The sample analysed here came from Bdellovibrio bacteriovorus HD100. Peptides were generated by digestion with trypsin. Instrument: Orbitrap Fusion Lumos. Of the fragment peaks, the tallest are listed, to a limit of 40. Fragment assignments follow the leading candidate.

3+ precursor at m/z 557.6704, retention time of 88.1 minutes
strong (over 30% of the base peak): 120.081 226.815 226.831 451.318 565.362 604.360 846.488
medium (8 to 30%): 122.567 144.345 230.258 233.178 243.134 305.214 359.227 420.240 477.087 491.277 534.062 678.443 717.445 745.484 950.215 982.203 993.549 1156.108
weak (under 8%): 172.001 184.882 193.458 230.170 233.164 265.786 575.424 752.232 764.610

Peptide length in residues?
9 amino acid residues.

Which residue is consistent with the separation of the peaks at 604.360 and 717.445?
A residue mass of 113.084, that of leucine or isoleucine (L/I), matches the observed gap of 113.085.

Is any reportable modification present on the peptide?
Yes, the peptide carries a TMTpro tag on the N-terminus and a TMTpro tag on K9.

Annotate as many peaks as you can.
451.318 (y1 +K(tmtpro)), 565.362 (y2 +N), 678.443 (y3 +L), 420.240 (b1 +(tmtpro)-D), 491.277 (b2 +A), 604.360 (b3 +I), 717.445 (b4 +L), 846.488 (b5 +E), 993.549 (b6 +F), 243.134 (internal LE), 120.081 (Imm-F), 305.214 (cleaved tag)

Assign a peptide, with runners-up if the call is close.
1. (tmtpro)-DAILEFLNK(tmtpro) | almost certain

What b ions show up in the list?
b1, b2, b3, b4, b5 and b6.

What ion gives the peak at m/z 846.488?
The identity of the m/z 846.488 peak is b5: the first 5 residues (DAILE), charge 1+.